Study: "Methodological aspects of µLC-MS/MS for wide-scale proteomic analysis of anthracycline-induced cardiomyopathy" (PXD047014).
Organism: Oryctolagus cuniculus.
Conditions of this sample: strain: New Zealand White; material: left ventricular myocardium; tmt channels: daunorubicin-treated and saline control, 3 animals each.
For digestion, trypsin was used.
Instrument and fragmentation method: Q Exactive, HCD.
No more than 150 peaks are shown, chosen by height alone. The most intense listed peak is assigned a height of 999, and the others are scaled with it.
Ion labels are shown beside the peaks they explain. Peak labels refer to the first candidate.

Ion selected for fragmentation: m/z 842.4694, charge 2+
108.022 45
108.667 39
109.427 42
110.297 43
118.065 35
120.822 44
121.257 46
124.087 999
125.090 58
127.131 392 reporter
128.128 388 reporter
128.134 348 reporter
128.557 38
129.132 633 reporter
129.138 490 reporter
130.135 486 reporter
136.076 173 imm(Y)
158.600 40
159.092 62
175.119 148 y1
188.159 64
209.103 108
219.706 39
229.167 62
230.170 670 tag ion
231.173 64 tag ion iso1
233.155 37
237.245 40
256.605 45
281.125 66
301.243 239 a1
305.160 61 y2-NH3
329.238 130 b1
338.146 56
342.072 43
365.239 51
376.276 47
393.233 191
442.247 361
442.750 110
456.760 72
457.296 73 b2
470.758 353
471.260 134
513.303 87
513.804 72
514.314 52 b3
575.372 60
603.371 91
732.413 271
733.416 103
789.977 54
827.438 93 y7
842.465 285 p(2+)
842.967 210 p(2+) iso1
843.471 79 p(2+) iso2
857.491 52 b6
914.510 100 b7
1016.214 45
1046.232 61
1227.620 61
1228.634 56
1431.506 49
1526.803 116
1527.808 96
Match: [TMT6plex]-VQGLTEGVSYVFR - 99%
Chemical formula: C74[13C]4H123N18[15N]O22; Calculated monoisotopic mass: 1682.9195 Da; Explained intensity: 53%; Bonds covered: 6 of 12; Protein match: Myomesin-1 (MYOM1, A0A5F9DAG5); Taxon: Oryctolagus cuniculus; Observed mass: 1682.924 Da